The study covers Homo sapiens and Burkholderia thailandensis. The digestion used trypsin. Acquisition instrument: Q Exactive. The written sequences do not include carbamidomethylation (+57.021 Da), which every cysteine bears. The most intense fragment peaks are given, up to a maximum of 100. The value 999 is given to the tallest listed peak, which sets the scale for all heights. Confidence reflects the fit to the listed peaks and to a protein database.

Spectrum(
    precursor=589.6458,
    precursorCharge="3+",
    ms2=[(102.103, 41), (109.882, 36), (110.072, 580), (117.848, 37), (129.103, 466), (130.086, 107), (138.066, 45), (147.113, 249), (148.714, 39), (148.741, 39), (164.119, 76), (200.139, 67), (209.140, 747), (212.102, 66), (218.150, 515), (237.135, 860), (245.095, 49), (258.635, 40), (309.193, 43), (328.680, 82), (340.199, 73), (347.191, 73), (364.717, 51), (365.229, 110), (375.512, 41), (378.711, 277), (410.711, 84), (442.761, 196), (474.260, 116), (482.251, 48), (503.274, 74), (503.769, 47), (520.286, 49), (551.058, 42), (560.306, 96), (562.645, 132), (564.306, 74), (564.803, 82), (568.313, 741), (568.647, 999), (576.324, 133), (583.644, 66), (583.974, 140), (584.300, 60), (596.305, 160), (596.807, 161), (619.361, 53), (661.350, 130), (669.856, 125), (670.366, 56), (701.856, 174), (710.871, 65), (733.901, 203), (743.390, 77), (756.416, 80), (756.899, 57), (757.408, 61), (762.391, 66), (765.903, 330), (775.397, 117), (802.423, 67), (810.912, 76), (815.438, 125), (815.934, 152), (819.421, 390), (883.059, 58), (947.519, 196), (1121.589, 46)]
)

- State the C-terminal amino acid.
  Lysine, symbol K.

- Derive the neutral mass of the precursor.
  It is 1765.916 Da, since (m/z − 1.00728) × 3 gives that value.

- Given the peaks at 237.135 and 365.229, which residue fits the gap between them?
  The step is 128.094; lysine (K) has residue mass 128.095 and matches it.

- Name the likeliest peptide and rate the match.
  HVKPNPM[Oxidation]KGTTGGVEAK 99%

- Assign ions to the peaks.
  - prec-CH4SO^3+ isotope, 568.647
- b2, 237.135
- a2, 209.140
- prec-CH4SO^3+, 568.313
- imm(H), 110.072
- y2, 218.150
- y1-H2O, 129.103
- y9, 819.421
- y15^2+, 765.903
- y1, 147.113
- y15-CH4SO^2+, 733.901
- y10, 947.519
- y14^2+, 701.856
- y12^2+ isotope, 596.807
- y12^2+, 596.305
- y16^2+ isotope, 815.934
- prec-NH3^3+, 583.974
- b5, 576.324
- y7, 661.350
- y14-CH4SO^2+, 669.856
- y16^2+, 815.438
- b15^2+, 775.397
- y10^2+, 474.260
- b3, 365.229
- y1-NH3, 130.086
- y6, 560.306
- b7^2+, 410.711
- b6-NH3^2+, 328.680
- y12-CH4SO^2+ isotope, 564.803
- b7-CH4SO, 756.416
- b16^2+, 810.912
- y12-CH4SO^2+, 564.306
- y5, 503.274
- y3, 347.191
- int KPN, 340.199
- y2-H2O, 200.139
- prec-H2O^3+, 583.644
- int PN, 212.102
- y8, 762.391
- b14^2+, 710.871
- y15-H2O^2+, 756.899
- int PM[Oxidation], 245.095

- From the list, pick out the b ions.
  b2, b3, b5, b7, b14, b15 and b16.

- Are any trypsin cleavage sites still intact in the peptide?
  1 left uncut: after K8.

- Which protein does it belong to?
  Large ribosomal subunit protein uL24 (rplX, Q2SU38, Burkholderia thailandensis), residues 43 to 59.